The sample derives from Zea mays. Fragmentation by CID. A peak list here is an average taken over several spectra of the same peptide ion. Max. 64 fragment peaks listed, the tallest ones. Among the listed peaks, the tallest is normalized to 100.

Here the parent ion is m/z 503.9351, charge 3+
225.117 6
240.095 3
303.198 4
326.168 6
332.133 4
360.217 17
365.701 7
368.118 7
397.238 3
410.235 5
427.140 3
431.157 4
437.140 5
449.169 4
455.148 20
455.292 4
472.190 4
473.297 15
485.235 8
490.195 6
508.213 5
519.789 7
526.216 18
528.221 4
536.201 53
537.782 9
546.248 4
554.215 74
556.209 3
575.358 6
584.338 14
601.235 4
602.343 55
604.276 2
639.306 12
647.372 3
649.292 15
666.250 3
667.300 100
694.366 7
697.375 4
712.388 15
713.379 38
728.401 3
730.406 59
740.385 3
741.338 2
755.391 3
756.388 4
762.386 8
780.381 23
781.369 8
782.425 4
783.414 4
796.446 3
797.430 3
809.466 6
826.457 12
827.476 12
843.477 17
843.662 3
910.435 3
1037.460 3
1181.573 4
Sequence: DHDSVLLQEIGGVK
How sure: confident, 99%
Mods: none | Formula: C65H108N18O23 | Share of listed intensity explained: 78% | Backbone bonds with an ion: 9 of 13
Annotation: 303.198: y3, 360.217: y4, 473.297: y5, 602.343: y6, 730.406: y7, 365.701: y7++, 843.477: y8, 368.118: b3, 455.148: b4, 554.215: b5, 667.300: b6, 780.381: b7, 1037.460: b9, 604.276: b11++, 584.338: y6-H2O, 712.388: y7-H2O, 713.379: y7-NH3, 826.457: y8-NH3, 519.789: y10-NH3++, 437.140: b4-H2O, 536.201: b5-H2O, 649.292: b6-H2O, 762.386: b7-H2O, 526.216: a5, 639.306: a6, 755.391: prec++